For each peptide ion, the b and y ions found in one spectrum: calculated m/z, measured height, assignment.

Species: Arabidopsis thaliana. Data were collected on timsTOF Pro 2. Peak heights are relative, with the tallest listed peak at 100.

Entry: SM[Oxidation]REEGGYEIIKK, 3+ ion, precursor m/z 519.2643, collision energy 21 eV
peak 275.2078 41 <y(2)>
peak 382.1556 77 <b(7)(2+)>
peak 388.2918 54 <y(3)>
peak 463.6873 56 <b(8)(2+)>
peak 501.3759 35 <y(4)>
peak 518.7873 85 <y(9)(2+)>
peak 520.2184 92 <b(4)>
peak 630.4185 34 <y(5)>
peak 649.2610 71 <b(5)>
peak 661.3591 69 <y(11)(2+)>
peak 706.2825 14 <b(6)>
peak 734.8768 100 <y(12)(2+)>
peak 763.3040 62 <b(7)>
peak 850.5033 18 <y(7)>
peak 907.5247 58 <y(8)>
peak 926.3672 42 <b(8)>
peak 1055.4099 63 <b(9)>
peak 1168.4939 68 <b(10)>

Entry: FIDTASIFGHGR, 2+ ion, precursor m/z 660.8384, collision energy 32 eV
peak 376.1867 100 <b(3)>
peak 426.2208 61 <y(4)>
peak 477.2344 31 <b(4)>
peak 548.2715 77 <b(5)>
peak 573.2892 99 <y(5)>
peak 773.4053 50 <y(7)>
peak 844.4424 7 <y(8)>
peak 945.4901 43 <y(9)>
peak 1060.5171 45 <y(10)>
peak 1173.6011 46 <y(11)>

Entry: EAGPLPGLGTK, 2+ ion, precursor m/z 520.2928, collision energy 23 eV
peak 258.1085 32 <b(3)>
peak 572.3402 100 <y(6)>
peak 685.4243 24 <y(7)>
peak 782.4771 43 <y(8)>
peak 839.4985 24 <y(9)>
peak 893.4727 30 <b(10)>
peak 910.5356 21 <y(10)>

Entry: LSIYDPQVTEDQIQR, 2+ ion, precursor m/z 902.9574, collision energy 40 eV
peak 314.2074 81 <b(3)>
peak 416.2616 98 <y(3)>
peak 544.3202 66 <y(4)>
peak 592.2977 100 <b(5)>
peak 659.3471 67 <y(5)>
peak 788.3897 81 <y(6)>
peak 817.4091 19 <b(7)>
peak 889.4374 42 <y(7)>
peak 916.4775 50 <b(8)>
peak 988.5058 75 <y(8)>
peak 1116.5643 55 <y(9)>
peak 1146.5677 69 <b(10)>
peak 1213.6172 46 <y(10)>
peak 1261.5947 26 <b(11)>
peak 1328.6440 36 <y(11)>

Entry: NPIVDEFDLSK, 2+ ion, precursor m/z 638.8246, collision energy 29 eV
peak 325.1870 100 <b(3)>
peak 609.3243 58 <y(5)>
peak 738.3668 58 <y(6)>
peak 952.4622 68 <y(8)>
peak 1065.5463 8 <y(9)>

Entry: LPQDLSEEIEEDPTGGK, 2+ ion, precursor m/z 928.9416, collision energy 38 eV
peak 459.2562 100 <y(5)>
peak 567.3137 69 <b(5)>
peak 654.3457 90 <b(6)>
peak 783.3883 65 <b(7)>
peak 912.4309 92 <b(8)>
peak 1074.4950 25 <y(10)>
peak 1203.5376 41 <y(11)>
peak 1290.5696 28 <y(12)>
peak 1398.6271 50 <b(12)>

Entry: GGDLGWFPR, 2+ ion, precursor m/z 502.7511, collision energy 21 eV
peak 400.1827 28 <b(5)>
peak 419.2401 48 <y(3)>
peak 605.3195 83 <y(4)>
peak 662.3409 100 <y(5)>
peak 775.4250 41 <y(6)>

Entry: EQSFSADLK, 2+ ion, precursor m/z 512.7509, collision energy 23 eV
peak 446.2609 84 <y(4)>
peak 533.2930 100 <y(5)>
peak 680.3614 53 <y(6)>
peak 767.3934 44 <y(7)>
peak 878.3890 98 <b(8)>

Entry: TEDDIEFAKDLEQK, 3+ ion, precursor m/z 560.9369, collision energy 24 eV
peak 346.1245 65 <b(3)>
peak 404.2140 67 <y(3)>
peak 461.1514 40 <b(4)>
peak 489.7664 100 <y(8)(2+)>
peak 554.2877 86 <y(9)(2+)>
peak 610.8297 84 <y(10)(2+)>
peak 668.3432 63 <y(11)(2+)>
peak 725.8566 66 <y(12)(2+)>
peak 790.3779 12 <y(13)(2+)>
peak 831.4570 44 <y(7)>
peak 978.5255 47 <y(8)>